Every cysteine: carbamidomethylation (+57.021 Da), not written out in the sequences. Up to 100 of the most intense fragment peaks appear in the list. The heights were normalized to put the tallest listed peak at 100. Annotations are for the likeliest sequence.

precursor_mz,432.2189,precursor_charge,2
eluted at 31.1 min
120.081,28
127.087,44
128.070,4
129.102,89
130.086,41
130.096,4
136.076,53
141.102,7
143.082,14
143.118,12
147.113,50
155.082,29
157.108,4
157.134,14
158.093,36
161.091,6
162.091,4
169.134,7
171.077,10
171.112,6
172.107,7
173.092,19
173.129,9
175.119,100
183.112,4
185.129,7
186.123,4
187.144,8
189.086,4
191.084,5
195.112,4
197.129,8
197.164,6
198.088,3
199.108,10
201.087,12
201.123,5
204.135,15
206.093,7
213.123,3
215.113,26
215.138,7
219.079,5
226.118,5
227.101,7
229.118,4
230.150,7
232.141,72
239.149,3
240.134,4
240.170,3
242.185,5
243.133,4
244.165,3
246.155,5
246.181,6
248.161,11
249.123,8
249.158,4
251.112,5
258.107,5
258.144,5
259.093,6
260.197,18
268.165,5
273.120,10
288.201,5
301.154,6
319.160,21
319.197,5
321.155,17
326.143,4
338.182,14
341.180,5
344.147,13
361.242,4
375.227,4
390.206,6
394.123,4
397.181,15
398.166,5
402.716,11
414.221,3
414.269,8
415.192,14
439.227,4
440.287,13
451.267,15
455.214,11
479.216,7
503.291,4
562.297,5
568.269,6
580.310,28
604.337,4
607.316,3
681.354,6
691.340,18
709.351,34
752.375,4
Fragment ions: 175.119 y1+ | 136.076 Imm-Y | 127.087 a2+ | 158.093 y1-NH3+ | 709.351 y5+ | 155.082 b2+ | 580.310 y4+ | 691.340 y5-H2O+ | 321.155 y2-NH3+ | 451.267 y3+ | 338.182 y2+ | 562.297 y4-H2O+ | 157.108 y1-H2O+
Top candidate: GPEEIYR
Match probability: 98%
Calculated monoisotopic mass: 862.4185 Da
Source protein: Cell division protein FtsA (ftsA, Q73NF0)
Species: Treponema denticola
Observed mass: 862.423 Da

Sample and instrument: The sample material stems from Treponema denticola ATCC 35405. SDS-PAGE for 6 min, in-gel trypsin digestion, Orbitrap (Q Exactive) LC-MS/MS, label-free quantification with MaxQuant. Sample details: strain: ATCC 35405. Digested with trypsin. The instrument was Q Exactive, and the fragmentation method was HCD.